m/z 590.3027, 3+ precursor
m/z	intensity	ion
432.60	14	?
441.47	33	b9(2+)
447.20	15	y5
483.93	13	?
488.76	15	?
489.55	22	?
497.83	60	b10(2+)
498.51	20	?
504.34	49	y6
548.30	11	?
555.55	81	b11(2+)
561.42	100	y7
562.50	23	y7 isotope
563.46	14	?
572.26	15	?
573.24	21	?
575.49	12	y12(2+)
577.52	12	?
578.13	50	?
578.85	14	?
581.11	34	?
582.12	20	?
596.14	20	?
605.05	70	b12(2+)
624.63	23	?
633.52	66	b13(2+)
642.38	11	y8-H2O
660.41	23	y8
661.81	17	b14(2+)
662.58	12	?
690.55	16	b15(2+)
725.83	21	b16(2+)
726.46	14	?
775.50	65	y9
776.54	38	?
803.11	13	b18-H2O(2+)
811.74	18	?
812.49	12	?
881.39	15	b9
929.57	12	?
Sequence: LHGGSPANFLDVGGGATAK
ID confidence: very strong, 99%
Other contenders: none
Modified residues: none | Molecular formula: C77H121N23O25 | Monoisotopic mass: 1767.8904 Da | Share of listed intensity explained: 62% | Backbone bonds with an ion: 9 of 18 | Measured neutral mass: 1767.886 Da | Order not fixed by the main ion series: L1-A7, N8-F9, T17-K19

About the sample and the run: Organism of origin: Magallana gigas. The sample: material: gill mitochondria. Peptides were produced with trypsin as the protease. Frag. method: CID. The fragment scans are low resolution (about ±0.5 m/z).